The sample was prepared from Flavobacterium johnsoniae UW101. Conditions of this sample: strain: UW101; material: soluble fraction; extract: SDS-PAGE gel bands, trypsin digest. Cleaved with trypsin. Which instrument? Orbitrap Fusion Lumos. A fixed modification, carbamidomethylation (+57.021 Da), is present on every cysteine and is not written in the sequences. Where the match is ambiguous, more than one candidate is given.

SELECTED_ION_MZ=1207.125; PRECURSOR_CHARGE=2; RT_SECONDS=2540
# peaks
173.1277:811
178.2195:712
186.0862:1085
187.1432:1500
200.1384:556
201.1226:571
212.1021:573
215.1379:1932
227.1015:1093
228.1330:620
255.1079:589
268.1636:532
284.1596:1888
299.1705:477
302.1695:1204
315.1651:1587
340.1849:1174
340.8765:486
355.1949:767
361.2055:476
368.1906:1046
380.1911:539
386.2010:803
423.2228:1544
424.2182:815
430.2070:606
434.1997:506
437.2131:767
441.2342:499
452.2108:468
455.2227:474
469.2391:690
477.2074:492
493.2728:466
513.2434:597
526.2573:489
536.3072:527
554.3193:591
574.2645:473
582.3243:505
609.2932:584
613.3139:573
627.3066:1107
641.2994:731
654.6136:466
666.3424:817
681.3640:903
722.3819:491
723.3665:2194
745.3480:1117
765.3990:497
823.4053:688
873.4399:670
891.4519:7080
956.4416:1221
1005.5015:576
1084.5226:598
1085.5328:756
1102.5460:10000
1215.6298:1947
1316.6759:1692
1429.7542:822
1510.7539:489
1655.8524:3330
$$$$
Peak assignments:
  173.1277 int. IS-28
  186.0862 int. NA
  187.1432 a2
  200.1384 int. IN-28
  201.1226 int. IS
  212.1021 int. PN
  215.1379 b2
  227.1015 int. PE
  228.1330 int. IN
  284.1596 b3-18
  299.1705 int. INA
  302.1695 b3
  315.1651 int. SIN
  340.1849 int. PEI
  361.2055 y3
  380.1911 int. PNPA
  386.2010 int. SINA
  430.2070 int. PAGGF
  437.2131 int. PNPAG
  441.2342 int. PEIT
  554.3193 int. PEITL
  582.3243 b6-18
  666.3424 y6
  723.3665 y7
  873.4399 y9-18
  891.4519 y9
  1005.5015 y10
  1102.5460 y11
  1215.6298 y12
  1316.6759 y13
  1429.7542 y14
  1655.8524 y16
Leading candidate: TISINASAPEITLPNPAGGFTVDK (confidence 0.99)
Modifications: none; Chemical formula: C107H173N27O36; Matched intensity: 69%; Protein match: PKD domain containing protein (Fjoh_1873, A5FIR6); Taxon: Flavobacterium johnsoniae; Precursor neutral mass: 2412.235 Da; Residues the ladder does not order: T1-I2, I4-A8, P9-E10, P16-A17, G19-T21, V22-K24